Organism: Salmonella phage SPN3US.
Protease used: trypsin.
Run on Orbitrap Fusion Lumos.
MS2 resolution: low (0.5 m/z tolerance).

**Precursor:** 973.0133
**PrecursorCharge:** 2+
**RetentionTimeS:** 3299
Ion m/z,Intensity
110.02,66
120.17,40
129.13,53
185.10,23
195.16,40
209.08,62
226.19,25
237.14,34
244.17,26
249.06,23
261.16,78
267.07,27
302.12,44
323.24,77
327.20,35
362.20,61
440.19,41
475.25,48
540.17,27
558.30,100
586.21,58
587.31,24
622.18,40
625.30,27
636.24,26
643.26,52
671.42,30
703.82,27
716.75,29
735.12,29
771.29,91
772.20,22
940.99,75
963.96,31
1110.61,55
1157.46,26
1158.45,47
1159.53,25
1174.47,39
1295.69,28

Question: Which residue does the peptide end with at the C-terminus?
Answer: That is lysine (K).

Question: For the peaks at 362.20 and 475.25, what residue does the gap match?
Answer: The spacing of 113.05 matches leucine or isoleucine (L/I), whose residue mass is 113.08.

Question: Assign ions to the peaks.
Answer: 110.02 -> H immonium, 120.17 -> F immonium, 129.13 -> y1-H2O, 244.17 -> y2-NH3, 261.16 -> y2, 302.12 -> b3-H2O, 362.20 -> y3, 475.25 -> y4, 586.21 -> b5, 587.31 -> b5 13C, 622.18 -> y5, 625.30 -> b6-H2O, 643.26 -> b6, 671.42 -> y12-H2O++, 771.29 -> b7, 772.20 -> b7 13C, 963.96 -> p-H2O++, 1174.47 -> y10, 1295.69 -> a12

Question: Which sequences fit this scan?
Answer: ATFEHGKPTQLLM(ox)LTNK 99%

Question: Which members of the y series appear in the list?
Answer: y2, y3, y4, y5 and y10.

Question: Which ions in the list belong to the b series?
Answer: b5, b6 and b7.

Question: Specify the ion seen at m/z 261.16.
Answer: At m/z 261.16 the ion is y2, which denotes the last 2 residues (NK), charge 1+.

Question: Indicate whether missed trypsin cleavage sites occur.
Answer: No missed sites.